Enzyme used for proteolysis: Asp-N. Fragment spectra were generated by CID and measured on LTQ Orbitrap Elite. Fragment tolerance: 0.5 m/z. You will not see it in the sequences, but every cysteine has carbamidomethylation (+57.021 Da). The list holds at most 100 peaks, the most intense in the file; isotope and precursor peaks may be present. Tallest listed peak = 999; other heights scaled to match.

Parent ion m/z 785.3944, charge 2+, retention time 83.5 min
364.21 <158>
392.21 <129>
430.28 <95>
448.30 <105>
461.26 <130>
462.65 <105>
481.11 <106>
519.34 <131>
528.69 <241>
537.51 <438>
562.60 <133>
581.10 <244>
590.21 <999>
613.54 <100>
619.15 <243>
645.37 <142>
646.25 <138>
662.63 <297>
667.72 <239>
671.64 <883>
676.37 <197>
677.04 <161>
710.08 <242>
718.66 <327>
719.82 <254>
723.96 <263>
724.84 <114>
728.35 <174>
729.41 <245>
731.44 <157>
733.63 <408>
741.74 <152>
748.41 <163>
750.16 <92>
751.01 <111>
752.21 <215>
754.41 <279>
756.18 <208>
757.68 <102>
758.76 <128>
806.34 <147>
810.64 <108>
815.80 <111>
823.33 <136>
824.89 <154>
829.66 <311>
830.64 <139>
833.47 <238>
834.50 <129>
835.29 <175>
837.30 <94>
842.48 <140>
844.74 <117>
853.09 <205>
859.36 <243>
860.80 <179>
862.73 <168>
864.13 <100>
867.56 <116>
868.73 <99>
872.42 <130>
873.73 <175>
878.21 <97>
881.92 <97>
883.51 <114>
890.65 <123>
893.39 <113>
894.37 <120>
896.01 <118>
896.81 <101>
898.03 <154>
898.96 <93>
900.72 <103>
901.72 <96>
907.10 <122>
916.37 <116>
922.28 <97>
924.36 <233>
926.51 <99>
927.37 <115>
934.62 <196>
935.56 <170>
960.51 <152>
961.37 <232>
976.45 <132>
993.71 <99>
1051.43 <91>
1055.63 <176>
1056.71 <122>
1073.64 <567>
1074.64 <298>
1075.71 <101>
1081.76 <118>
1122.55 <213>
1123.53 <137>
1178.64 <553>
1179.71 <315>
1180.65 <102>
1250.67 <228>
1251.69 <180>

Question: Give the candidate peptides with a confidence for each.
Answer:
  [Acetyl]-ADYPFTDKAAKTLS (very strong, 99%)

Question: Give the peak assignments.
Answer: y(6) = 590.21, y(12)(2+) = 671.64, y(11) = 1178.64, y(7) = 718.66, y(11)+i = 1179.71, y(8) = 833.47, b(11) = 1250.67, b(10) = 1122.55, y(9) = 934.62, b(11)+i = 1251.69, a(3) = 364.21, b(10)+i = 1123.53, y(5) = 519.34, a(4) = 461.26, y(8)+i = 834.50, b(3) = 392.21, y(10) = 1081.76, y(4) = 448.30, b(9) = 1051.43

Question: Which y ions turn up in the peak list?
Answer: y4, y5, y6, y7, y8, y9, y10, y11 and y12.

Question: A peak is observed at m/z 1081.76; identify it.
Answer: Peak m/z 1081.76 -> y(10): the last 10 residues (FTDKAAKTLS), charge 1+.

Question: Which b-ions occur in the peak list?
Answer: b3, b9, b10 and b11.